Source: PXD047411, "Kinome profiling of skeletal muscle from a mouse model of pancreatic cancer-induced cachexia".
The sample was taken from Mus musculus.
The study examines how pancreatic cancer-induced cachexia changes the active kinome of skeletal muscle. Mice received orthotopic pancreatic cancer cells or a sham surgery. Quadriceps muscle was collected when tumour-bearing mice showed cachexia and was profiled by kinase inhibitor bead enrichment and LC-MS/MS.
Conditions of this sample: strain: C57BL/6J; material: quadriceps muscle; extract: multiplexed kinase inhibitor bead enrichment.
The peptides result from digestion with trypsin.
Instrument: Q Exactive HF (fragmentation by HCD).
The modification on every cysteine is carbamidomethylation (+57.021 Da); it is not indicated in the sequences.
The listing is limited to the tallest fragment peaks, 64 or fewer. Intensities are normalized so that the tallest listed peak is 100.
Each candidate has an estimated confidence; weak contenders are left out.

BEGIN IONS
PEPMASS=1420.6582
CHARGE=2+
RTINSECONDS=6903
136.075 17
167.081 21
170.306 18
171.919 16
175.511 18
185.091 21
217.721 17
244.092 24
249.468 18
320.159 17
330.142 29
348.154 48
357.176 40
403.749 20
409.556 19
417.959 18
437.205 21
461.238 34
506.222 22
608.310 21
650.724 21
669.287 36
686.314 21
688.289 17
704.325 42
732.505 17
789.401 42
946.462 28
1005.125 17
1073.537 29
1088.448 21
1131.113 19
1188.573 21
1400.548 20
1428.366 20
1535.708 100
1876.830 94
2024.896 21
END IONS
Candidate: QDLPSYLFPEDPSYDANVIDDEAVK
Reliability: probable, 90%
Next best: -
Calculated mass: 2839.3076 Da
Mass error: -2.0 ppm
Share of listed intensity explained: 63%
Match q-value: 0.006
From protein: 5'-AMP-activated protein kinase catalytic subunit alpha-2 (Prkaa2, Q8BRK8)
Residues: 270-294
Species: Mus musculus
Ions assigned:
y14	1535.708
y17	1876.830
internal PSY	348.154
y7	789.401
b6	704.325
b3	357.176
internal LPSY	461.238
y10	1073.537
internal PSY-18	330.142
b8-18	946.462
b2	244.092
y11	1188.573
b6-18	686.314
b4-17	437.205
internal PS-18	167.081
internal PS	185.091
internal PSYLF	608.310
Y immonium	136.075